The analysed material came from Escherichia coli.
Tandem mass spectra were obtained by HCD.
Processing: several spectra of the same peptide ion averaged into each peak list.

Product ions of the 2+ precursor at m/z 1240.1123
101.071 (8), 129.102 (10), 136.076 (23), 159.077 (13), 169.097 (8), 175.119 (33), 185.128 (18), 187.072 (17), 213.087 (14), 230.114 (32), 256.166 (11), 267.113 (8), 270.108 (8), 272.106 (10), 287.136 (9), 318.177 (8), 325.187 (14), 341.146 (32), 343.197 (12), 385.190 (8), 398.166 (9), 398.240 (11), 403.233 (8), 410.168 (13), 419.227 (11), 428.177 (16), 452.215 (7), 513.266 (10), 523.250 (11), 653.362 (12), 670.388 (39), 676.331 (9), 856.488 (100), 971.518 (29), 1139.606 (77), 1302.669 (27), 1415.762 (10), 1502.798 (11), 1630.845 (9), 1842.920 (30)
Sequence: LAASMYPDQSLYPAN[Deamidated]SVPAVVER
Posterior probability: 0.99
Modifications: deamidation on N15
Monoisotopic mass: 2478.2101 Da
Intensity explained: 82%
Backbone bonds with an ion: 14 of 22
Protein match: Isocitrate lyase (aceA, P0A9G6)
Organism: Escherichia coli
Residues whose order the peaks leave open: L1-A2, M5-Y6, P7-D8, P13-A14, S16-V17, P18-V20, V21-E22
Peak identities: 856.488 = y8 | 1139.606 = y11 | 670.388 = y6 | 175.119 = y1 | 230.114 = int(AAS) | 341.146 = int(PDQ) | 1842.920 = y17 | 971.518 = y9 | 1302.669 = y12 | 136.076 = imm(Y) | 185.128 = b2 | 187.072 = int(AN[Deamidated]) | 428.177 = int(PDQS) | 213.087 = int(PD) | 325.187 = b4-H2O | 159.077 = int(AS) | 343.197 = b4 | 653.362 = y6-NH3 | 1502.798 = y14 | 256.166 = b3 | 1415.762 = y13 | 287.136 = y2-NH3 | 1630.845 = y15 | 101.071 = imm(Q) | 403.233 = y3 | 169.097 = int(PA)